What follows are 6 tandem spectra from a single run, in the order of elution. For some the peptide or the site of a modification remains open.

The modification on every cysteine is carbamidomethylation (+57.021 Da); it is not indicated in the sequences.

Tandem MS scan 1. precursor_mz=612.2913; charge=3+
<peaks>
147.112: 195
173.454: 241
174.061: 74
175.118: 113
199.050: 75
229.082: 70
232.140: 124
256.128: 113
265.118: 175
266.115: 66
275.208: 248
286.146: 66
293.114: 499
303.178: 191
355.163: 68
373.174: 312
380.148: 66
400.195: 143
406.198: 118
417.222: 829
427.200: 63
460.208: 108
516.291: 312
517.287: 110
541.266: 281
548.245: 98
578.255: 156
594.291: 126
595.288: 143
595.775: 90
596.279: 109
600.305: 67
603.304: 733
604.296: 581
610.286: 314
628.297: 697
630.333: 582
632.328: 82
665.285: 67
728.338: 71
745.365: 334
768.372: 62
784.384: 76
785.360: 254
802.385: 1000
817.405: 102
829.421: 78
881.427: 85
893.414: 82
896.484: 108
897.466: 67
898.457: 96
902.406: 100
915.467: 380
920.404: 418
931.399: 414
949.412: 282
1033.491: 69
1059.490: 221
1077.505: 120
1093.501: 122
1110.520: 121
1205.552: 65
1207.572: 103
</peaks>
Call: unassigned

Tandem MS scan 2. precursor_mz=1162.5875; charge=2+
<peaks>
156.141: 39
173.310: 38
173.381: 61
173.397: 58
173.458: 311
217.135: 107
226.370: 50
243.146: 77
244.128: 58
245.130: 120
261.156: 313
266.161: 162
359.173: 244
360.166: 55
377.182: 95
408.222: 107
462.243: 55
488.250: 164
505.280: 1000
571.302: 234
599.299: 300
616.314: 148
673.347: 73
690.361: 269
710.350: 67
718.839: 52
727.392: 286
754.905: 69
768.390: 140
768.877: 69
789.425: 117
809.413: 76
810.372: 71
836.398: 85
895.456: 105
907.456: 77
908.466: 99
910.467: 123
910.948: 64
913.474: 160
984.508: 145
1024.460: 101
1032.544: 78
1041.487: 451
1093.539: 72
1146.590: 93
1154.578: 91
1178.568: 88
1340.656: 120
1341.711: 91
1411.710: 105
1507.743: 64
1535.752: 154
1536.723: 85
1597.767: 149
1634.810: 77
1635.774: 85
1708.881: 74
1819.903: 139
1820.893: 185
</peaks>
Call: LGYQHKWAGHNSGVVGQPFNK, 99%
Modifications: none; Mass error: -0.3 ppm; Order not fixed by the main ion series: L1-Q4, G9-H10, S12-G13, G16-Q17, N20-K21
Annotated peaks:
y4: 505.280
y2: 261.156
b5: 599.299
b6: 727.392
y6: 690.361
int(PFN): 359.173
a5: 571.302
b17 13C: 1820.893
y4-17: 488.250
int(HK): 266.161
b7: 913.474
b14: 1535.752
y15: 1597.767
y5-17: 616.314
b8: 984.508
b14^2+: 768.390
b17: 1819.903
b17^2+: 910.467
y13: 1340.656
int(PF): 245.130
y7: 789.425
int(PF-28): 217.135
y3: 408.222
b7-18: 895.456
y14: 1411.710
y11: 1146.590
b10: 1178.568
y10: 1032.544
y2-18: 243.146
b15: 1634.810
b15-17^2+: 809.413
y16-17: 1708.881
b6-17: 710.350
y2-17: 244.128
b4: 462.243
b13^2+: 718.839

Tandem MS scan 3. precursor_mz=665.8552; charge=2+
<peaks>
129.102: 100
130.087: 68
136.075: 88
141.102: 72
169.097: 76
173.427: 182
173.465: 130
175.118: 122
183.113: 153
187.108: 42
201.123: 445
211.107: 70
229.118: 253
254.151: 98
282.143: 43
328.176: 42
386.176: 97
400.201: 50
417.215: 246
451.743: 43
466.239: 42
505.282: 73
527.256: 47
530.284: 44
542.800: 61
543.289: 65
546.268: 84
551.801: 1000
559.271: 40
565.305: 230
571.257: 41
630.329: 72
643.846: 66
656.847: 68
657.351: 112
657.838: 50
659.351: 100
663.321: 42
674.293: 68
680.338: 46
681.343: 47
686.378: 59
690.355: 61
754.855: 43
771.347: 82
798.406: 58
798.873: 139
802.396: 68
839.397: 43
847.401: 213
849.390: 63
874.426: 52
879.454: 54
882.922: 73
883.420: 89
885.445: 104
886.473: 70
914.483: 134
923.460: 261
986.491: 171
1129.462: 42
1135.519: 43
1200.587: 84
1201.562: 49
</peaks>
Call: unassigned

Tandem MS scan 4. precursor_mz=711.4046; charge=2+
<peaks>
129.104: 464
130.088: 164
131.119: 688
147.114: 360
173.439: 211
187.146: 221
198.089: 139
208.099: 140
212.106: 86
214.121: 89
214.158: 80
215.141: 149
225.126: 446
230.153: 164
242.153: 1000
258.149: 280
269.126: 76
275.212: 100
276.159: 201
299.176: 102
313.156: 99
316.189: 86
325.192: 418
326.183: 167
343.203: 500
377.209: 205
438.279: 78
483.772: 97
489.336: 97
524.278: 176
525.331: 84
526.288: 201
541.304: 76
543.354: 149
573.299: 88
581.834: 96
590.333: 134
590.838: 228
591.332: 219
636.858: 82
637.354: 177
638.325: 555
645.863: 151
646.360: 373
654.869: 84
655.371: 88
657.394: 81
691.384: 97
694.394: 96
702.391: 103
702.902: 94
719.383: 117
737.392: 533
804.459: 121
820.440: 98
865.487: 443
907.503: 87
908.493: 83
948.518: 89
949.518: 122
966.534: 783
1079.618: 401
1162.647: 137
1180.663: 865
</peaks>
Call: LQTLTKVNFTEK, 99%
Modifications: none; Mass error: +1.5 ppm; Order not fixed by the main ion series: none
Annotated peaks:
b2: 242.153
y10: 1180.663
y8: 966.534
y5: 638.325
y6: 737.392
b3: 343.203
y1-18: 129.104
b2-17: 225.126
y7: 865.487
b3-18: 325.192
y9: 1079.618
y11-17^2+: 646.360
y1: 147.114
y2-18: 258.149
y10^2+: 590.838
int(TL-28): 187.146
y3: 377.209
y2: 276.159
y4: 524.278
int(TK): 230.153
y1-17: 130.088
y11-18^2+: 645.863
int(TL): 215.141
y10-18: 1162.647
y8-17: 949.518
y6-18: 719.383
y8^2+: 483.772
y10-18^2+: 581.834
p-17^2+: 702.902
y8-18: 948.518
int(VN): 214.121
y11^2+ 13C: 655.371
int(TLT): 316.189
y11^2+: 654.869
a2: 214.158
b4-18: 438.279

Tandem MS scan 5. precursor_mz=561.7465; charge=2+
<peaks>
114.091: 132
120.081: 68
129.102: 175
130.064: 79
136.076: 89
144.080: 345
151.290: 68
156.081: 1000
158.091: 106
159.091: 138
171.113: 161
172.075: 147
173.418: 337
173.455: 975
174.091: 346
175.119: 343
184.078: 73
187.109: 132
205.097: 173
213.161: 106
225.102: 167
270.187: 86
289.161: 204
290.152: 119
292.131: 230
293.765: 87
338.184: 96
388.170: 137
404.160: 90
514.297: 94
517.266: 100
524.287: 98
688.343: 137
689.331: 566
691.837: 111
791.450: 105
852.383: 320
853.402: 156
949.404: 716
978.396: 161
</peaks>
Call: unidentified

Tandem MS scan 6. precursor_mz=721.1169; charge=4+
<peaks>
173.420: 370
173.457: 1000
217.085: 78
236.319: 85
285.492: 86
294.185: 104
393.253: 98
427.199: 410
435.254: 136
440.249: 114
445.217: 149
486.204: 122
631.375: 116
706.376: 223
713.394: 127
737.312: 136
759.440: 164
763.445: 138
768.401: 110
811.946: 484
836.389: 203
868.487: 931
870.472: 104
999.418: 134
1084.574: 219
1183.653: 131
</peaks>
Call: DSNKYEVYM[Oxidation]LPTLQVSYKPTDFVK, 90%
Modifications: oxidation on M9; Mass error: +4.5 ppm; Order not fixed by the main ion series: D1-E6, Y8-M9, P11-Q14, S16-K18, P19-D21, F22-K24
Annotated peaks:
y15^2+: 868.487
y14^2+: 811.946
b4-18: 427.199
y6: 706.376
y9: 1084.574
b7: 836.389
b6: 737.312
y10: 1183.653
y3: 393.253
int(TD): 217.085

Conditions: Taxonomy: Fusobacterium nucleatum subsp. nucleatum ATCC 23726. Proteins alkylated, acetone precipitated and trypsin digested; peptides desalted and analysed by nano LC-MS/MS on an Orbitrap Fusion with PicoView ion source. Sample details: strain: ATCC 23726. The protease here was trypsin. Measured on Orbitrap Fusion (HCD).